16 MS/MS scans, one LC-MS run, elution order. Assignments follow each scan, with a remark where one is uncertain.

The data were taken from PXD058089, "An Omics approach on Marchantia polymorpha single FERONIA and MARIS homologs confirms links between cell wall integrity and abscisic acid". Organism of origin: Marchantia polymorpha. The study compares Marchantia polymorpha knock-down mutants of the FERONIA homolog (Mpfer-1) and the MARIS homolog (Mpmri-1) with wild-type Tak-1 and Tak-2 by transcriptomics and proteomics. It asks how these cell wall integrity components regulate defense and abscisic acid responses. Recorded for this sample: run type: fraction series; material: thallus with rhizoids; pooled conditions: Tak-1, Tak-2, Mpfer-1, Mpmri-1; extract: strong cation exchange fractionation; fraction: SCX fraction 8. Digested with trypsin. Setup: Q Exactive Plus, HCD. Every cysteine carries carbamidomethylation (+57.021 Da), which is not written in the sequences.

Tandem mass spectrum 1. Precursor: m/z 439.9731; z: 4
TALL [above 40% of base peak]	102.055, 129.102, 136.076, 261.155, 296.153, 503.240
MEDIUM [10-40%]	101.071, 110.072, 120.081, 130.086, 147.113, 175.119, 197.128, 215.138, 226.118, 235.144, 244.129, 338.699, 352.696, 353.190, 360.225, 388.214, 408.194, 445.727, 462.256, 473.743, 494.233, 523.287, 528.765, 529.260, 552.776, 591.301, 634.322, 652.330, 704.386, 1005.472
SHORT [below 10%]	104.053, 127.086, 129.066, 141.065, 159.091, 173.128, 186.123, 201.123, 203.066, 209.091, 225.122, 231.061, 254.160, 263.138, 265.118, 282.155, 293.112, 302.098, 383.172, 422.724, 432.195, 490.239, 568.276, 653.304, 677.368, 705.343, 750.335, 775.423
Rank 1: RPAHELAN(deam)DVEYVNK via the M+1 peak - 90%
Elemental formula: C76H118N22O26
Identified fragments: {"102.055": "immonium E", "110.072": "immonium H", "129.102": "y1-H2O", "130.086": "y1-NH3", "136.076": "immonium Y", "147.113": "y1", "203.066": "internal-N(deam)D-CO", "231.061": "internal-N(deam)D", "235.144": "internal-YV-CO", "244.129": "y2-NH3", "254.160": "b2", "261.155": "y2", "263.138": "internal-YV", "265.118": "internal-EY-CO", "293.112": "internal-EY", "296.153": "b5^2", "302.098": "internal-AN(deam)D", "352.696": "b6^2", "360.225": "y3", "388.214": "b7^2", "445.727": "b8^2", "462.256": "b4", "494.233": "b9-H2O^2", "503.240": "b9^2", "523.287": "y4", "552.776": "b10^2", "591.301": "b5", "634.322": "y5-H2O", "652.330": "y5", "704.386": "b6", "775.423": "b7", "1005.472": "b9"}

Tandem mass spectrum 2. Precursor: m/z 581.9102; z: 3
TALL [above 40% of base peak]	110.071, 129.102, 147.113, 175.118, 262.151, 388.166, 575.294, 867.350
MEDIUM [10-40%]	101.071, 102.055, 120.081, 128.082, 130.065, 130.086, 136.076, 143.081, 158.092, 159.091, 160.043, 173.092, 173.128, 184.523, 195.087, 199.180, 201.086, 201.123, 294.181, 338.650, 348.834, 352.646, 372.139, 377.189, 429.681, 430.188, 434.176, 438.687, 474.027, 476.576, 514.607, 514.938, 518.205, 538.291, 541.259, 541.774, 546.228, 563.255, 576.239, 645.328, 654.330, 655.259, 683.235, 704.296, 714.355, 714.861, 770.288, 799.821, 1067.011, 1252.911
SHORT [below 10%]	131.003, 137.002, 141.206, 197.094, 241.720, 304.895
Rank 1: HDHQWATPDDYDSR via the M+1 peak - 99%
Elemental formula: C74H99N23O27
Identified fragments: {"101.071": "immonium Q", "110.071": "immonium H", "136.076": "immonium Y", "158.092": "y1-NH3", "159.091": "immonium W", "175.118": "y1", "262.151": "y2", "352.646": "b5^2", "372.139": "b3-H2O", "388.166": "b6^2", "429.681": "b7-H2O^2", "434.176": "y7^2", "438.687": "b7^2", "518.205": "b4", "655.259": "y5", "704.296": "b5", "770.288": "y6", "867.350": "y7"}

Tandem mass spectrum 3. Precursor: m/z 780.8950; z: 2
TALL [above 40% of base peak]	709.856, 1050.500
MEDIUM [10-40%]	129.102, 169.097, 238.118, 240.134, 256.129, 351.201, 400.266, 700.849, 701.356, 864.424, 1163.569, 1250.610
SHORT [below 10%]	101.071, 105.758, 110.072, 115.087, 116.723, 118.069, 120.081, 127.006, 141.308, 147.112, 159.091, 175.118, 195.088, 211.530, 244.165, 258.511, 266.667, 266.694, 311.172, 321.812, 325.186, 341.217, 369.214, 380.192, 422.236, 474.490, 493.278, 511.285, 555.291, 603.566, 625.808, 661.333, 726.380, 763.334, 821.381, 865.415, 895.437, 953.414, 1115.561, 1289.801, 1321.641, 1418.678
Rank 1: AAPASIWYGEDRPK - 99%
Elemental formula: C71H105N19O21 | Error: +1.4 ppm
Identified fragments: {"115.087": "a2", "129.102": "y1-H2O", "147.112": "y1", "159.091": "immonium W", "169.097": "internal-AP", "238.118": "internal-PAS-H2O", "240.134": "b3", "244.165": "y2", "256.129": "internal-PAS", "311.172": "b4", "369.214": "internal-PASI", "380.192": "b5-H2O", "400.266": "y3", "493.278": "b6-H2O", "511.285": "b6", "555.291": "internal-PASIW", "625.808": "y10^2", "661.333": "y11^2", "700.849": "y12-H2O^2", "701.356": "y6", "709.856": "y12^2", "864.424": "y7", "1050.500": "y8", "1163.569": "y9", "1250.610": "y10", "1321.641": "y11"}

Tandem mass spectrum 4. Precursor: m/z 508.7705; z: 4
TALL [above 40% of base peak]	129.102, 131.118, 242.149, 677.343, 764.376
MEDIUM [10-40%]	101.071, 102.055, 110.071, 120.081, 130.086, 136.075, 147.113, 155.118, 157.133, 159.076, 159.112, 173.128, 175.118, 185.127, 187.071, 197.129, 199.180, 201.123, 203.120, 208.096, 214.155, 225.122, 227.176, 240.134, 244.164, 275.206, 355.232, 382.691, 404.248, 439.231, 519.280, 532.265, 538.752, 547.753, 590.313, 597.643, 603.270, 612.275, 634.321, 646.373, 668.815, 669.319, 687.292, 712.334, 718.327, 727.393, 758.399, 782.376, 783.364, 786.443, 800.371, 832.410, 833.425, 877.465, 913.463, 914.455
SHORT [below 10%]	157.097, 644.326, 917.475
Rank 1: LQLLKDEQGELSSADEKK via the M+1 peak - 99%
Elemental formula: C86H147N23O33
Identified fragments: {"101.071": "immonium Q", "102.055": "immonium E", "129.102": "y1-H2O", "130.086": "y1-NH3", "147.113": "y1", "214.155": "a2", "225.122": "b2-NH3", "242.149": "b2", "275.206": "y2", "355.232": "b3", "382.691": "y7^2", "404.248": "y3", "439.231": "y8^2", "519.280": "y4", "532.265": "y10^2", "590.313": "y5", "677.343": "y6", "718.327": "y13^2", "764.376": "y7", "782.376": "y14^2", "877.465": "y8"}

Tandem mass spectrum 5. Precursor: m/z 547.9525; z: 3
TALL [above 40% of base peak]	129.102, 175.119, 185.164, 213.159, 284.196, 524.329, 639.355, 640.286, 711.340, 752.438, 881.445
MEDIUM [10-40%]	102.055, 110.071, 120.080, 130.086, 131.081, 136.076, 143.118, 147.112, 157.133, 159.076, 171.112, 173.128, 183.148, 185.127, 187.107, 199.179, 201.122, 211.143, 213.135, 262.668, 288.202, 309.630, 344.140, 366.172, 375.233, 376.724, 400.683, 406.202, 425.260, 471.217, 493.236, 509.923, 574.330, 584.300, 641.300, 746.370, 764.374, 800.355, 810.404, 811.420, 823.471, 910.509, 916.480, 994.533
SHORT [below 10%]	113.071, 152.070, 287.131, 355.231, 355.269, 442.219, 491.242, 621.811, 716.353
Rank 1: LPSTGQM(ox)SAIDVHIR via the M+1 peak - 99%
Elemental formula: C69H117N21O23S
Identified fragments: {"110.071": "immonium H", "175.119": "y1", "183.148": "a2", "211.143": "b2", "213.135": "y3^2", "262.668": "y4^2", "288.202": "y2", "376.724": "y6^2", "425.260": "y3", "471.217": "internal-PSTGQ", "509.923": "y14^3", "524.329": "y4", "584.300": "b6", "621.811": "y11^2", "639.355": "y5", "752.438": "y6", "764.374": "y14^2", "800.355": "b8-H2O", "823.471": "y7", "910.509": "y8"}

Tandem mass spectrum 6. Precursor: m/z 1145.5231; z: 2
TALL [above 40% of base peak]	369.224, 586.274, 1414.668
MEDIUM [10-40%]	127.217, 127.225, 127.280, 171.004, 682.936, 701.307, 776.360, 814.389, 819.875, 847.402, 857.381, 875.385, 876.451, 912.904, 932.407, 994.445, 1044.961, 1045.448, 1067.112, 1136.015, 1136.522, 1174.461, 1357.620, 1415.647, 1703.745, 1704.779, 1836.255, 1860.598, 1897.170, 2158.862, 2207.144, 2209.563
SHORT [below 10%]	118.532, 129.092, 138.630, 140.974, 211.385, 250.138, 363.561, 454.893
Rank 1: VTTYGESHGGGVGCIIDGCPPR via the M+1 peak - 99%
Elemental formula: C95H149N29O33S2
Identified fragments: {"369.224": "y3", "586.274": "y5", "701.307": "y6", "776.360": "y15^2", "814.389": "y7", "819.875": "y16^2", "857.381": "b8-H2O", "875.385": "b8", "912.904": "y18^2", "932.407": "b9", "994.445": "y19^2", "1044.961": "y20^2", "1136.015": "precursor-H2O^2", "1136.522": "precursor-NH3^2", "1357.620": "y13", "1414.668": "y14", "1703.745": "b17"}

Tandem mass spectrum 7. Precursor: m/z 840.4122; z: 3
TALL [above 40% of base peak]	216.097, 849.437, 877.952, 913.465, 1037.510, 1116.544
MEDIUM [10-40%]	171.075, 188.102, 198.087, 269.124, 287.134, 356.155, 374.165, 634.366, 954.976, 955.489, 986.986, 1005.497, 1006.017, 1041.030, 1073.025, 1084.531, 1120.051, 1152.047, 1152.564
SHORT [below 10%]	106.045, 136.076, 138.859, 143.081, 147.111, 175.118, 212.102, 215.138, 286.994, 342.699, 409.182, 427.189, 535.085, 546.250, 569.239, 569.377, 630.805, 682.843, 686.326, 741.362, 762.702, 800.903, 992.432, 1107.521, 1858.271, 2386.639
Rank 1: NTASATM(ox)AGPSMDGSNLIVGQARPR via the M+1 peak - 99%
Elemental formula: C101H172N34O37S2
Identified fragments: {"175.118": "y1", "188.102": "a2", "198.087": "b2-H2O", "216.097": "b2", "269.124": "b3-H2O", "287.134": "b3", "342.699": "y6^2", "356.155": "b4-H2O", "374.165": "b4", "427.189": "b5-H2O", "546.250": "b6", "634.366": "y12^2", "800.903": "y15^2", "849.437": "y16^2", "877.952": "y17^2", "913.465": "y18^2", "986.986": "y19^2", "1037.510": "y20^2", "1041.030": "y21-CH4SO^2", "1073.025": "y21^2", "1116.544": "y22^2", "1152.047": "y23^2"}

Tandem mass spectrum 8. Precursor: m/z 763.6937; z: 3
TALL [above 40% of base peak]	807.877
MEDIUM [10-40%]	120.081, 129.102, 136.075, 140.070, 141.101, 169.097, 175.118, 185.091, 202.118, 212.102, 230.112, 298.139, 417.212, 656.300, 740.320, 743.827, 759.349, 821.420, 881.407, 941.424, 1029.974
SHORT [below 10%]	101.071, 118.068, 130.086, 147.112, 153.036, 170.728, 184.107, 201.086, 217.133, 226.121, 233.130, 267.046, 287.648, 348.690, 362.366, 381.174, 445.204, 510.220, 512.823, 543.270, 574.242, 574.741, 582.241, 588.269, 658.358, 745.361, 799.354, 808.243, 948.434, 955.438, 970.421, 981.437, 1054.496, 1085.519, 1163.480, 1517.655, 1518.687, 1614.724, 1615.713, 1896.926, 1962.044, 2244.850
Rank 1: QTPAEFPPYGDTYYGRPSNK via the M+1 peak - 90%
Elemental formula: C104H146N26O33
Identified fragments: {"101.071": "a1", "120.081": "immonium F", "129.102": "y1-H2O", "130.086": "y1-NH3", "136.075": "immonium Y", "141.101": "internal-PA-CO", "147.112": "y1", "169.097": "internal-PA", "185.091": "internal-PS", "201.086": "internal-AE", "202.118": "a2", "212.102": "b2-H2O", "230.112": "b2", "298.139": "internal-PAE", "381.174": "b4-NH3", "445.204": "internal-PAEF", "510.220": "b5-NH3", "543.270": "y9^2", "656.300": "b6-H2O", "658.358": "y6", "759.349": "y13^2", "799.354": "y14-NH3^2", "807.877": "y14^2", "821.420": "y7", "881.407": "y15^2", "981.437": "y17^2", "1029.974": "y18^2", "1085.519": "y9", "1614.724": "y14"}

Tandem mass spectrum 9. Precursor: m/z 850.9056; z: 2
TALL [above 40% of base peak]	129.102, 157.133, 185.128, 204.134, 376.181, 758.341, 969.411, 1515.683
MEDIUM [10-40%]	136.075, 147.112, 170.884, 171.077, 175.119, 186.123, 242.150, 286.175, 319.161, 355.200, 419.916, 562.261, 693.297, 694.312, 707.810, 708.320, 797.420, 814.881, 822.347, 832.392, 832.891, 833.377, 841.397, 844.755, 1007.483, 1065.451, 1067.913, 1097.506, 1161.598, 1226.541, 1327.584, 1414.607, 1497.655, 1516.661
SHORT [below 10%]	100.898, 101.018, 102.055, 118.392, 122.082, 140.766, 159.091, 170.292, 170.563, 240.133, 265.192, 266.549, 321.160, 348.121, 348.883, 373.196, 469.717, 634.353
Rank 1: AITSTEKFEMWGDGK via the M+1 peak - 99%
Elemental formula: C75H114N18O25S
Identified fragments: {"102.055": "immonium E", "129.102": "y1-H2O", "147.112": "y1", "157.133": "a2", "159.091": "immonium W", "185.128": "b2", "186.123": "y2-H2O", "204.134": "y2", "286.175": "b3", "319.161": "y3", "355.200": "b4-H2O", "376.181": "y4", "562.261": "y5", "693.297": "y6", "707.810": "y12^2", "758.341": "y13^2", "814.881": "y14^2", "822.347": "y7", "841.397": "precursor-H2O^2", "969.411": "y8", "1097.506": "y9", "1226.541": "y10", "1327.584": "y11", "1414.607": "y12", "1497.655": "y13-H2O", "1515.683": "y13"}

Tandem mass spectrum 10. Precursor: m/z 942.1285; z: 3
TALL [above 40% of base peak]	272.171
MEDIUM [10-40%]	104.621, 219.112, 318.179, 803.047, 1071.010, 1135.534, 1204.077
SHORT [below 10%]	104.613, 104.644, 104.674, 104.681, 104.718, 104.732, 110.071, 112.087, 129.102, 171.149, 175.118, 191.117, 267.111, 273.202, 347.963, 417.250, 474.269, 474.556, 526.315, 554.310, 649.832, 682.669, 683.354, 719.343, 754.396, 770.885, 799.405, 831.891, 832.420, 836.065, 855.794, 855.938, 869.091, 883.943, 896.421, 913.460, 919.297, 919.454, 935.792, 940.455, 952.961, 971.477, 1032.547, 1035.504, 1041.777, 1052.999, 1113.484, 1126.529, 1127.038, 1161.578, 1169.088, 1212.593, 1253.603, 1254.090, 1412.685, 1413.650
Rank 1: AFVVHEAEDDLGKGGHELSLSTGNAGGR via the M+1 peak - 99%
Elemental formula: C119H187N37O43
Identified fragments: {"110.071": "immonium H", "112.087": "immonium R-NH3", "175.118": "y1", "191.117": "a2", "219.112": "b2", "267.111": "internal-HE", "318.179": "b3", "417.250": "b4", "526.315": "a5", "554.310": "b5", "649.832": "y13^2", "683.354": "b6", "719.343": "y8", "754.396": "b7", "770.885": "y16^2", "799.405": "y17^2", "831.891": "b16^2", "832.420": "y9", "836.065": "y25^3", "855.938": "y18^2", "869.091": "y26^3", "896.421": "b17^2", "913.460": "y19^2", "919.454": "y10", "935.792": "precursor-H2O^3", "952.961": "b18^2", "1032.547": "y11", "1035.504": "y21^2", "1052.999": "b20^2", "1071.010": "y22^2", "1113.484": "b10", "1126.529": "y23-H2O^2", "1127.038": "y23-NH3^2", "1135.534": "y23^2", "1161.578": "y12", "1204.077": "y24^2", "1253.603": "y25^2", "1412.685": "y15"}

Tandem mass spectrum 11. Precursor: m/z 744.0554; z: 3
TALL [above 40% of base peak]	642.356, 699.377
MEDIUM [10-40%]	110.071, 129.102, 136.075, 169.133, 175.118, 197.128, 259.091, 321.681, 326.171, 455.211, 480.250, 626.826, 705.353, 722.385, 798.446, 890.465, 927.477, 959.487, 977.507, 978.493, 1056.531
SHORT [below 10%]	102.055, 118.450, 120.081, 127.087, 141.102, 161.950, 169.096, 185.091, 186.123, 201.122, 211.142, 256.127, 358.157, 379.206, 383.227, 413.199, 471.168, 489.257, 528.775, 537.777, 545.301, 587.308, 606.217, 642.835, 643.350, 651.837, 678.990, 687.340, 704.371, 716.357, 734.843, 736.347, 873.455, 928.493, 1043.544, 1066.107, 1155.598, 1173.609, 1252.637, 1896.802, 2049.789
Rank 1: QLHITEPASPVEEVGPSSPVR via the M+1 peak - 99%
Elemental formula: C97H157N27O33
Identified fragments: {"102.055": "immonium E", "110.071": "immonium H", "141.102": "internal-PA-CO", "169.096": "internal-PA", "169.133": "internal-PV-CO", "175.118": "y1", "185.091": "internal-SP", "186.123": "y3^2", "197.128": "internal-PV", "256.127": "internal-PAS", "259.091": "internal-EE", "321.681": "y6^2", "326.171": "internal-PVE", "358.157": "internal-VEE", "379.206": "b3", "413.199": "internal-SPVE", "455.211": "internal-PVEE", "480.250": "b9-H2O^2", "489.257": "b9^2", "528.775": "y10^2", "537.777": "b10^2", "545.301": "y5", "587.308": "b11^2", "626.826": "y12^2", "642.356": "y6", "642.835": "b12-H2O^2", "651.837": "b12^2", "699.377": "y7", "704.371": "b6-H2O", "705.353": "b6-NH3", "716.357": "b13^2", "722.385": "b6", "798.446": "y8", "873.455": "b8-NH3", "890.465": "b8", "927.477": "y9", "959.487": "b9-H2O", "977.507": "b9", "978.493": "b19^2", "1056.531": "y10", "1155.598": "y11", "1173.609": "b11", "1252.637": "y12"}

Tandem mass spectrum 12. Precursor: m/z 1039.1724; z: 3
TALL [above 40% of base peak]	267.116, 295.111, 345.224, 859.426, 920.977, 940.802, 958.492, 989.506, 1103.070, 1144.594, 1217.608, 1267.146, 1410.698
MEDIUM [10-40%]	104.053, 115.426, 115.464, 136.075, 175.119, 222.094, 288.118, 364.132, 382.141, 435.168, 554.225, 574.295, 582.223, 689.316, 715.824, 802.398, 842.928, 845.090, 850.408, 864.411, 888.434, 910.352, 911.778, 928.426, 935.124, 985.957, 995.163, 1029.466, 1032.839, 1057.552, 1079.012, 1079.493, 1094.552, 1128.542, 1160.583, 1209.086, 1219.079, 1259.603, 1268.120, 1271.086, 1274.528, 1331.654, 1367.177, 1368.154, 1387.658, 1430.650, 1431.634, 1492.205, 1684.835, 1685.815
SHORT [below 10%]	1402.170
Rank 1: MYSAEVNDQVHRPSIQDSVVGLDNDVAR via the M+1 peak - 99%
Elemental formula: C130H208N40O47S
Identified fragments: {"104.053": "immonium M", "136.075": "immonium Y", "175.119": "y1", "267.116": "a2", "288.118": "internal-SAE", "295.111": "b2", "345.224": "y3", "364.132": "b3-H2O", "382.141": "b3", "435.168": "b4-H2O", "554.225": "a5", "574.295": "y5", "582.223": "b5", "689.316": "y6", "715.824": "b12^2", "802.398": "y7", "842.928": "y16^2", "859.426": "y8", "864.411": "b15^2", "910.352": "b8", "920.977": "y17^2", "928.426": "b16^2", "940.802": "y26^3", "958.492": "y9", "985.957": "b17^2", "989.506": "y18^2", "1029.466": "b18^2", "1032.839": "precursor-H2O^3", "1057.552": "y10", "1079.012": "b19^2", "1094.552": "y20-NH3^2", "1103.070": "y20^2", "1128.542": "b20^2", "1144.594": "y11", "1160.583": "y21^2", "1209.086": "y22-NH3^2", "1217.608": "y22^2", "1259.603": "y12", "1267.146": "y23^2", "1271.086": "b23^2", "1274.528": "b11", "1331.654": "y24^2", "1367.177": "y25^2", "1387.658": "y13", "1402.170": "y26-NH3^2", "1410.698": "y26^2", "1430.650": "b12", "1492.205": "y27^2", "1684.835": "y16"}

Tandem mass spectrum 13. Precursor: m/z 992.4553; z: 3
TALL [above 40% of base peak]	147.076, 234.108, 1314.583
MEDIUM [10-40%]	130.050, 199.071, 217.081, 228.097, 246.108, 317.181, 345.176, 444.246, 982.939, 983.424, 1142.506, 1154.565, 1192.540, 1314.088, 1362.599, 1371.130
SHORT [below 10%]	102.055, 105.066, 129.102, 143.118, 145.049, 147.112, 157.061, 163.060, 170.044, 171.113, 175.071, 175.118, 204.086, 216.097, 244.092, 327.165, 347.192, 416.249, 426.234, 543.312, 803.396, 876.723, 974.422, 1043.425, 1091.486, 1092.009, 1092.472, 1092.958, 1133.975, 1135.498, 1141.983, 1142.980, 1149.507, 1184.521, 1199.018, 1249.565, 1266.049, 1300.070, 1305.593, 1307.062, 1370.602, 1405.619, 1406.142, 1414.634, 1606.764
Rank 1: SSAVVVFDENHHGLLSSSNSNSDNELSQ via the M+2 peak - 50%; else SSAVVVFDENHHGLLSSSNSNSDN(deam)ELSQ via the M+1 peak - 15%; else SSAVVVFDENHHGLLSSSN(deam)SNSDNELSQ via the M+1 peak - 10%; else SSAVVVFDENHHGLLSSSNSN(deam)SDNELSQ via the M+1 peak - 10%; else another sequence or form - 15%
Either deamidation, or the instrument picked a heavier isotope.
Identified fragments (best match): {"102.055": "immonium E", "130.050": "y1-NH3", "143.118": "internal-AV-CO", "147.076": "y1", "157.061": "b2-H2O", "171.113": "internal-AV", "175.071": "b2", "216.097": "y2-H2O", "217.081": "y2-NH3", "228.097": "b3-H2O", "234.108": "y2", "244.092": "internal-EN", "246.108": "b3", "317.181": "a4", "327.165": "b4-H2O", "345.176": "b4", "347.192": "y3", "416.249": "a5", "426.234": "b5-H2O", "444.246": "b5", "543.312": "b6", "803.396": "b15^2", "1133.975": "y21-NH3^2", "1192.540": "b23^2", "1249.565": "b24^2", "1305.593": "b12-NH3", "1314.088": "b25^2", "1314.583": "b25^2 isotope", "1362.599": "b13-NH3", "1405.619": "b27-NH3^2"}

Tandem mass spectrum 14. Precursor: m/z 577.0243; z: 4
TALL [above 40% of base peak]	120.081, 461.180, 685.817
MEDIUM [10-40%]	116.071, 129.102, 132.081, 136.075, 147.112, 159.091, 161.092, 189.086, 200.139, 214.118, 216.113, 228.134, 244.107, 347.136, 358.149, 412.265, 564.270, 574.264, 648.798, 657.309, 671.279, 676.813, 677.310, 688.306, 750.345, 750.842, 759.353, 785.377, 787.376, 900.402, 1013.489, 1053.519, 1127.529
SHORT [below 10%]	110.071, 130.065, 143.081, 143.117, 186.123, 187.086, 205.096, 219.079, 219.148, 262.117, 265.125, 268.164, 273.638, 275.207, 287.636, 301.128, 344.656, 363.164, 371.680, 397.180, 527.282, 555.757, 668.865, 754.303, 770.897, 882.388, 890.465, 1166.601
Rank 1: M(ox)AQNLNVFGWNLDEEDHKK via the M+1 peak - 99%
Elemental formula: C100H150N28O33S
Identified fragments: {"110.071": "immonium H", "120.081": "immonium F", "129.102": "y1-H2O", "147.112": "y1", "159.091": "immonium W", "186.123": "internal-NV-CO", "200.139": "internal-NL-CO", "205.096": "internal-FG", "214.118": "internal-NV", "216.113": "internal-GW-CO", "219.079": "b2", "228.134": "internal-NL", "244.107": "internal-GW", "275.207": "y2", "301.128": "internal-WN", "347.136": "b3", "358.149": "internal-GWN", "397.180": "b4-CH4SO", "412.265": "y3", "461.180": "b4", "555.757": "y9-NH3^2", "564.270": "y9^2", "574.264": "b5", "648.798": "y10-NH3^2", "657.309": "y10^2", "671.279": "b6-NH3", "676.813": "y11-H2O^2", "677.310": "y11-NH3^2", "685.817": "y11^2", "688.306": "b6", "750.345": "y12-H2O^2", "750.842": "y12-NH3^2", "759.353": "y12^2", "785.377": "y6", "787.376": "b7", "882.388": "y7-H2O", "900.402": "y7", "1013.489": "y8", "1127.529": "y9"}

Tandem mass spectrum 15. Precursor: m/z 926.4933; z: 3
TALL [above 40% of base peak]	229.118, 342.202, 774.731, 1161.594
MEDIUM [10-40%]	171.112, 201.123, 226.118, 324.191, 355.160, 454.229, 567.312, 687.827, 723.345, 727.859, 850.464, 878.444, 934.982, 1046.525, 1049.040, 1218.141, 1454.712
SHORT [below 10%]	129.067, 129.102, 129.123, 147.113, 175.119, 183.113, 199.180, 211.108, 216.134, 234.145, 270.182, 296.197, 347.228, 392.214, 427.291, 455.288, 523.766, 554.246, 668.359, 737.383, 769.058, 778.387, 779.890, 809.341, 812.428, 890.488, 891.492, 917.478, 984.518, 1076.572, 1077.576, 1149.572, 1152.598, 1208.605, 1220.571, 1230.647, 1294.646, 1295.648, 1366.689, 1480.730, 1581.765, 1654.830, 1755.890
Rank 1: EVILPQEVITSIPAHEEIKEEASSK via the M+1 peak - 99%
Elemental formula: C122H202N30O43
Identified fragments: {"129.102": "y1-H2O", "147.113": "y1", "201.123": "a2", "211.108": "b2-H2O", "216.134": "y2-H2O", "226.118": "internal-PQ", "229.118": "b2", "234.145": "y2", "324.191": "b3-H2O", "342.202": "b3", "355.160": "internal-PQE", "392.214": "y4", "427.291": "a4", "454.229": "internal-PQEV", "455.288": "b4", "567.312": "internal-PQEVI", "668.359": "internal-PQEVIT", "727.859": "y13^2", "778.387": "y7", "812.428": "y22^3", "878.444": "y16^2", "934.982": "y17^2", "984.518": "y18^2", "1049.040": "y19^2", "1149.572": "y10", "1152.598": "y21-H2O^2", "1161.594": "y21^2", "1218.141": "y22^2", "1454.712": "y13", "1654.830": "y15", "1755.890": "y16"}

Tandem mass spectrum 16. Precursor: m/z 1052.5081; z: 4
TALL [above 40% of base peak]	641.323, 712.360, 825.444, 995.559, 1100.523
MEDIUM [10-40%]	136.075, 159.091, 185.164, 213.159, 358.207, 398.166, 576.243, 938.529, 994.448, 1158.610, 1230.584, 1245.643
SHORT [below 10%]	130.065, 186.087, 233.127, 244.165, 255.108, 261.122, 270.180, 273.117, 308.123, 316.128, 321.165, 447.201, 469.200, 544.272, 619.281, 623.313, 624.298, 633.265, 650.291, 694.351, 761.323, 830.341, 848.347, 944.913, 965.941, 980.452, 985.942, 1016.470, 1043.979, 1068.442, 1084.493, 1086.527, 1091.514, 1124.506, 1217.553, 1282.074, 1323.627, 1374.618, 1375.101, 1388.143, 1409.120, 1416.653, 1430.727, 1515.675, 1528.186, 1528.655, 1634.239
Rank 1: IVGPNATGETCHIVIDHDGNVPYWEGQSYGIIAPGENPK via the M+2 peak - 90%
Elemental formula: C186H278N50O60S
Identified fragments: {"136.075": "immonium Y", "159.091": "immonium W", "185.164": "a2", "186.087": "internal-NA", "213.159": "b2", "233.127": "internal-PY-CO", "244.165": "y2", "255.108": "internal-GQS-H2O", "261.122": "internal-PY", "270.180": "b3", "273.117": "internal-GQS", "308.123": "internal-SYG", "316.128": "internal-WE", "321.165": "y6^2", "358.207": "y3", "398.166": "internal-PGEN", "447.201": "internal-PYW", "544.272": "y5", "576.243": "internal-PYWE", "619.281": "b12^2", "623.313": "y6-H2O", "624.298": "y6-NH3", "633.265": "internal-PYWEG", "641.323": "y6", "694.351": "y7-H2O", "712.360": "y7", "761.323": "internal-PYWEGQ", "825.444": "y8", "938.529": "y9", "995.559": "y10", "1016.470": "b28^3", "1091.514": "b21-H2O^2", "1158.610": "y11", "1230.584": "b23^2", "1245.643": "y12", "1323.627": "b24^2", "1388.143": "b25^2", "1416.653": "b26^2", "1430.727": "y14", "1515.675": "b28-NH3^2", "1634.239": "b30^2"}